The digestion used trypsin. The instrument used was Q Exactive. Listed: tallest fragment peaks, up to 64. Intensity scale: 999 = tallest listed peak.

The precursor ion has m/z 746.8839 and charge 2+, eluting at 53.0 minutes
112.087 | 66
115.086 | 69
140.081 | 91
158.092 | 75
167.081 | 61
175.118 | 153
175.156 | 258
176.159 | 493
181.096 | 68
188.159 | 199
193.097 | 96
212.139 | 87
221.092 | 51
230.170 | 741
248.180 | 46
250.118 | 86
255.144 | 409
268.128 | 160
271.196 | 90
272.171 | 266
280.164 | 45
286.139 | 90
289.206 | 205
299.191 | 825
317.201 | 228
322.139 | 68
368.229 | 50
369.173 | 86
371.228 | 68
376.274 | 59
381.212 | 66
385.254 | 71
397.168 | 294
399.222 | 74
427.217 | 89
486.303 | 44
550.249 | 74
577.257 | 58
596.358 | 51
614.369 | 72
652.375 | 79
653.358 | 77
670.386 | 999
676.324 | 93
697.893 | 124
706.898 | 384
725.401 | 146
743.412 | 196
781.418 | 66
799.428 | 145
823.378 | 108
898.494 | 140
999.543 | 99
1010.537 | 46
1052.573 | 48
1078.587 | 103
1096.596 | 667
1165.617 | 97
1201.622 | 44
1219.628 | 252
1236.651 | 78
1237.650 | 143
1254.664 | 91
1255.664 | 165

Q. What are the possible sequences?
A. (tmt)-S(ph)PTVEPSTLPR [99%]

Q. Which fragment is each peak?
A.
immonium R-NH3	112.087
y1-NH3+	158.092
y1+	175.118
intact tag	230.170
y2-NH3+	255.144
int. PST-H2O	268.128
y2+	272.171
int. PST	286.139
y3-NH3+	368.229
a1+	369.173
y3+	385.254
b1+	397.168
int. PSTL	399.222
int. PTVE	427.217
y4+	486.303
b3-H2O+	577.257
b4-H3PO4+	596.358
y6-H2O+	652.375
y6-NH3+	653.358
y6+	670.386
b4-H2O+	676.324
p-H3PO4++	697.893
b5-H3PO4+	725.401
y7-H2O+	781.418
y7+	799.428
b5+	823.378
y8+	898.494
y9+	999.543
b8-H3PO4+	1010.537
y10-H2O+	1078.587
y10+	1096.596

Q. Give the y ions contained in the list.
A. y1, y2, y3, y4, y6, y7, y8, y9 and y10.